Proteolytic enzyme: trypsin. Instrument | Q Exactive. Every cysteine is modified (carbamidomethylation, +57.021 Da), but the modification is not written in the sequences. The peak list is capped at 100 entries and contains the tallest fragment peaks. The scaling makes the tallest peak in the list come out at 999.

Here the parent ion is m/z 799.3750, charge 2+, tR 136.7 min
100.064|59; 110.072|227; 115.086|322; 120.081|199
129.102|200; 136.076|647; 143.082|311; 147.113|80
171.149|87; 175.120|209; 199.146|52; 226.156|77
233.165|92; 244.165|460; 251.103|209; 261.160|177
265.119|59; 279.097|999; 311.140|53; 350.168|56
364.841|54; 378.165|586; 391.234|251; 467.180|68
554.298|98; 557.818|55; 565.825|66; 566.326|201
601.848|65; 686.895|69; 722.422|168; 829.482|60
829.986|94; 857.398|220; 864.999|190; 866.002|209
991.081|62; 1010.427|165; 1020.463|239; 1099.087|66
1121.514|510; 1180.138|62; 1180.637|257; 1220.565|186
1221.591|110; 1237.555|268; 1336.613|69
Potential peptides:
1) YDVVTYTSDYFPK: 0.99
PTMs: none | Protein: glutamate--tRNA ligase (SHCRBa_185_C01_R_10, A0A059Q371) | Order not shown by the fragments: Y1-D2, T7-D9
Interpreted peaks:
279.097,b2
136.076,Y immonium
378.165,b3
1121.514,y9
244.165,y2
391.234,y3
1020.463,y8
857.398,y7
251.103,a2
129.102,y1-H2O
120.081,F immonium
554.298,y4
171.149,internal VV-CO
147.113,y1
226.156,y2-H2O
265.119,internal TY
350.168,a3
311.140,internal YF
199.146,internal VV